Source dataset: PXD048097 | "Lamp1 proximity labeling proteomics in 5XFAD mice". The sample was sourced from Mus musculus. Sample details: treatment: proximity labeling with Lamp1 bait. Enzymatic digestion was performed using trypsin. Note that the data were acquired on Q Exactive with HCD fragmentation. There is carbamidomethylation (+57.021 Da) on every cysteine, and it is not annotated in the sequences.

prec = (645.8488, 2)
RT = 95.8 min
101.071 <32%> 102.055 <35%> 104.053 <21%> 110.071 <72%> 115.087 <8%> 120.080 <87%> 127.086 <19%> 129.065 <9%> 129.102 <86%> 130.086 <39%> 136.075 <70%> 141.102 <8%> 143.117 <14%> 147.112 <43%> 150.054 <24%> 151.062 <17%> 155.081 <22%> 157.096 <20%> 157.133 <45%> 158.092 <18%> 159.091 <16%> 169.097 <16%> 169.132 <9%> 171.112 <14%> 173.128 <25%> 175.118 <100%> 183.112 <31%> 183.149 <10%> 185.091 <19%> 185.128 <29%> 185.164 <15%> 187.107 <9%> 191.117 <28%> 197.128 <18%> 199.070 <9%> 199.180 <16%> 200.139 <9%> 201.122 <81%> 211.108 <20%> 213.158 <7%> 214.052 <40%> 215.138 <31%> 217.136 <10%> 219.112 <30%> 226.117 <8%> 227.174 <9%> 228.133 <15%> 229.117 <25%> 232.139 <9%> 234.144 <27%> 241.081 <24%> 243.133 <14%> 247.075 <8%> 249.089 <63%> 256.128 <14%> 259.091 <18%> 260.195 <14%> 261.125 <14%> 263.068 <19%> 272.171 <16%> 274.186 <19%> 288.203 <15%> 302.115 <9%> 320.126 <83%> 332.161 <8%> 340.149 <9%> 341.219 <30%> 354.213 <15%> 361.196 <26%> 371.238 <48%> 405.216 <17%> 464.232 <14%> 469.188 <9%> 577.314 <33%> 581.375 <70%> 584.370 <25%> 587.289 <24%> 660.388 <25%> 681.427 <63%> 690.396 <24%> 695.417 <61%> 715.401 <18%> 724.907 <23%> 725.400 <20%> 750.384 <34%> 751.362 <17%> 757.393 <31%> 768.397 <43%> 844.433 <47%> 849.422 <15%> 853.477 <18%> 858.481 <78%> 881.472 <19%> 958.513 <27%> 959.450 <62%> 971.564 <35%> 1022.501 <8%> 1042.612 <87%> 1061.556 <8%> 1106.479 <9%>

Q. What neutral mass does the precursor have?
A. That works out to 1289.683 Da: (m/z − 1.00728) × 2.

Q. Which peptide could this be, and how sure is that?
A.
1) TM[Oxidation]ALYNPIPVR: 99%

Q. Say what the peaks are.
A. immonium M 104.05, immonium Y 136.08, y1-NH3 158.09, y1 175.12, b2-CH4SO 185.09, b2 249.09, b3-CH4SO 256.13, y2 274.19, b3-H2O 302.12, b3 320.13, int. M[Oxidation]AL 332.16, y3-NH3 354.21, y3 371.24, y5 581.38, y6 695.42, y7 858.48, y8 971.56

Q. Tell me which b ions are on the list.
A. b2 and b3.

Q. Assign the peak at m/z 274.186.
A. The ion y2 accounts for m/z 274.186: the last 2 residues (VR), charge 1+.